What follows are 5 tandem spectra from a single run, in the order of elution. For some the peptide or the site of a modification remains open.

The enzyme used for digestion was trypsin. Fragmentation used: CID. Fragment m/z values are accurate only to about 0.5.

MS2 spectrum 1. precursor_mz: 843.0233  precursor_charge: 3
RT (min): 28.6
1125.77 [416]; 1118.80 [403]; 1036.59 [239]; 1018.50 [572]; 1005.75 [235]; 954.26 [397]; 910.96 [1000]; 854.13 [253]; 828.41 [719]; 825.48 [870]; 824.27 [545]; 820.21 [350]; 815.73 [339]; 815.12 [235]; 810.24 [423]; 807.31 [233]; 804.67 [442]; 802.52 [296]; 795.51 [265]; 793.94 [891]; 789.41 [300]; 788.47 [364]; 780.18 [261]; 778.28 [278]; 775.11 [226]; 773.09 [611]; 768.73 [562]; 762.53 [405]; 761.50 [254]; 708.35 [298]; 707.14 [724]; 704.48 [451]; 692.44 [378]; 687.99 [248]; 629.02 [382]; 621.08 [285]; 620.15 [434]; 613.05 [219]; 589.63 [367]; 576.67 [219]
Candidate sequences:
1) SGENEAQKEDSEDTGELSESQEK at M+1 [weak]
2) SGEN[+0.9840]EAQKEDSEDTGELSESQEK [very weak]
3) SGENEAQ[+0.9840]KEDSEDTGELSESQEK [very weak]
Identified fragments, taking the likeliest candidate:
620.15  y5
707.14  y6
780.18  b15-H2O^2
820.21  y7
854.13  b16^2
954.26  b18^2
1005.75  y18^2
1018.50  b19^2
1125.77  b21^2

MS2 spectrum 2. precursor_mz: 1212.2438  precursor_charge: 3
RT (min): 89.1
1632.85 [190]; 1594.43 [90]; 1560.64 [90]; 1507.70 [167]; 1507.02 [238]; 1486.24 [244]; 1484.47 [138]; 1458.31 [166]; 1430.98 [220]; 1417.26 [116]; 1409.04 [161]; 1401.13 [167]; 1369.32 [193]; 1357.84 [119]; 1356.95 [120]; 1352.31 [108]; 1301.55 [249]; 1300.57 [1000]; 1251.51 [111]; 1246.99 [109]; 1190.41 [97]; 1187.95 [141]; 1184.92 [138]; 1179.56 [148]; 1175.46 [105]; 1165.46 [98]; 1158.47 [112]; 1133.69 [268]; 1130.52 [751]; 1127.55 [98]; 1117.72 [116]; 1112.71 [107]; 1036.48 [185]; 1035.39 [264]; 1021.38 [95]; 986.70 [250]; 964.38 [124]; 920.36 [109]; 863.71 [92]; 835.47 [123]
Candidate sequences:
1) KIEFEQFLPMMQAISN[+0.9840]NKDQGGYEDFVEGLR [weak]
2) KIEFEQFLPMMQAISNN[+0.9840]KDQGGYEDFVEGLR [very weak]
3) KIEFEQFLPMMQ[+0.9840]AISNNKDQGGYEDFVEGLR [very weak]
The fragments leave the site open.
Identified fragments, taking the likeliest candidate:
835.47  y7
863.71  y15^2
964.38  y8
1035.39  b8
1036.48  b8 isotope
1127.55  y9
1133.69  b19^2
1300.57  y23^2
1356.95  y24^2
1430.98  y25^2
1458.31  b25^2
1484.47  y13
1632.85  y28^2

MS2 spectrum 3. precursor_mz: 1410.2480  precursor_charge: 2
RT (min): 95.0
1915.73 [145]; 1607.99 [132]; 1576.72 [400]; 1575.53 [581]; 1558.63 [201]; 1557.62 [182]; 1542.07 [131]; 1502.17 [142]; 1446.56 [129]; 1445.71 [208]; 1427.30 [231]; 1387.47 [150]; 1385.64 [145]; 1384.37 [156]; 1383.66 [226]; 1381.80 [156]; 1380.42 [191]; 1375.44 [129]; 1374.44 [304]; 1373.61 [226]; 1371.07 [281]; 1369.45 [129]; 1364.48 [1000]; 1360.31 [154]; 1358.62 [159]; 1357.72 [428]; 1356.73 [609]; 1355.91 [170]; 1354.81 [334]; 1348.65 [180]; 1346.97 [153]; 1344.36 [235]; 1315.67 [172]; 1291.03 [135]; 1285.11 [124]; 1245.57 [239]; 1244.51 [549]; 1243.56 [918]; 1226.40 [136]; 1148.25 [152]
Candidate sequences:
1) NPTLFIFAENDTVIPLEQVSTLTQK at M+1 [weak]
Identified fragments:
1243.56  y11
1244.51  y11 isotope
1356.73  y12
1357.72  y12 isotope
1445.71  b13-NH3
1446.56  b13-NH3 isotope
1557.62  b14-H2O
1558.63  b14-NH3
1575.53  b14
1576.72  b14 isotope

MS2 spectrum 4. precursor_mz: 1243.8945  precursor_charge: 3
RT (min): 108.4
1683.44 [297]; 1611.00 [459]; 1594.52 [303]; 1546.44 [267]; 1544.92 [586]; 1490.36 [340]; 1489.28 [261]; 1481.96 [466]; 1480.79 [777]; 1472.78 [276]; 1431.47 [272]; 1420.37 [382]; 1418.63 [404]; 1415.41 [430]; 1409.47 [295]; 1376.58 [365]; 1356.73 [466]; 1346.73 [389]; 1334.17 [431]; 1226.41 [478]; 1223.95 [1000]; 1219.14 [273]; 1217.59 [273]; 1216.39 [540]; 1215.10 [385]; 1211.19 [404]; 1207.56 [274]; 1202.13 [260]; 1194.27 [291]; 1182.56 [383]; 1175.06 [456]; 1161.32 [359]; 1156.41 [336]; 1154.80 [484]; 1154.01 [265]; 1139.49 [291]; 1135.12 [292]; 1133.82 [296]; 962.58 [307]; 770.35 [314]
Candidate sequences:
1) FM[+15.9949]LNGALTIGTMDGANVEMAEEAGEEN[+0.9840]FFIFGMR [very weak]
2) FMLNGALTIGTM[+15.9949]DGANVEMAEEAGEEN[+0.9840]FFIFGMR [very weak]
3) FM[+15.9949]LN[+0.9840]GALTIGTMDGANVEMAEEAGEENFFIFGMR [very weak]
4) FM[+15.9949]LNGALTIGTMDGANVEMAEEAGEENFFIFGMR at M+1 [very weak]
Identified fragments, taking the likeliest candidate:
770.35  y6
1156.41  b22^2
1161.32  y9
1175.06  y21^2
1418.63  y12
1480.79  b28^2
1611.00  b30^2

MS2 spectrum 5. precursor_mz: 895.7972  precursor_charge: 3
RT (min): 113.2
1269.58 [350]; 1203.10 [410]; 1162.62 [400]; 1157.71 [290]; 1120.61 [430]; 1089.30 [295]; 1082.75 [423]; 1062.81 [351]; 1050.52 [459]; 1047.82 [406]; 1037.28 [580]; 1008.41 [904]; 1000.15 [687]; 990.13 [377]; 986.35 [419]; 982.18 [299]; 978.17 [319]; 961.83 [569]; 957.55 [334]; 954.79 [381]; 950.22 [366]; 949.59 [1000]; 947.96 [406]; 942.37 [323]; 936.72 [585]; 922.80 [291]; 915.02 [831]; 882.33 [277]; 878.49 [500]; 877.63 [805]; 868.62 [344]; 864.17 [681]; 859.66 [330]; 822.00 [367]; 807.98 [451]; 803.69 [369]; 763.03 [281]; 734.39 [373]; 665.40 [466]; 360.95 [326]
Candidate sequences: no confident match